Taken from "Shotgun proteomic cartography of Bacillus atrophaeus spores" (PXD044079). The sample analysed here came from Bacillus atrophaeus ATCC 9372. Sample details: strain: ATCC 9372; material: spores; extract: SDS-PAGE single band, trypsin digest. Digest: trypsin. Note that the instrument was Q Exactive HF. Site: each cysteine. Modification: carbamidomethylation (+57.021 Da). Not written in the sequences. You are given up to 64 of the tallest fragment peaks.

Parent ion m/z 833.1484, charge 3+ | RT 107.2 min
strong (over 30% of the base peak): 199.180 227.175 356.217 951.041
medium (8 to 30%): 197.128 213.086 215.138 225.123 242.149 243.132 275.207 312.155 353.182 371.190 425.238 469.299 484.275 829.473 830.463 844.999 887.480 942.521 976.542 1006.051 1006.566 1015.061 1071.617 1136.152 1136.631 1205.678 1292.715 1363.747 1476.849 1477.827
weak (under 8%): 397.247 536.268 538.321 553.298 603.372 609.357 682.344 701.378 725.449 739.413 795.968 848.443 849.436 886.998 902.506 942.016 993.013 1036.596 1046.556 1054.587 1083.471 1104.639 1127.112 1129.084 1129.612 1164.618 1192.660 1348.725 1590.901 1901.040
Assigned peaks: y_2 +KK 275.21, y_5 +NTI 603.37, y_7 +PE 829.47, y_8 +F 976.54, y_9 +K 1104.64, y_10 +T 1205.68, y_11 +S 1292.72, y_12 +A 1363.75, y_13 +L 1476.85, y_15^2 +VI 845.00, y_16^2 +D 902.51, y_17 +P 1901.04, y_17^2 951.04, y_18^2 +Q 1015.06, y_19^2 +L 1071.62, y_20^2 +E 1136.15, y_21^2 +L 1192.66, b_2 +IL 227.18, b_3 +E 356.22, b_4 +L 469.30, y_17-NH3^2 942.52, y_18-H2O^2 1006.05, y_18-NH3^2 1006.57, y_20-H2O^2 1127.11, b_19-H2O^2 1046.56, a_2 199.18, internal TI-H2O 197.13, internal PD 213.09, internal TI 215.14, internal LE-H2O 225.12, internal LQ 242.15, internal LE 243.13, internal PDV 312.16, internal ELQ-H2O 353.18, internal ELQ 371.19, internal PDVI 425.24, internal LELQ 484.28, internal PDVIL 538.32, internal PDVILA 609.36
Call: ILELQPDVILASTKFPENTIKK (99%)
Calculated monoisotopic mass: 2496.4203 Da; Protein's organism: Bacillus atrophaeus; Order not fixed by the main ion series: V8-I9, P16-E17, N18-I20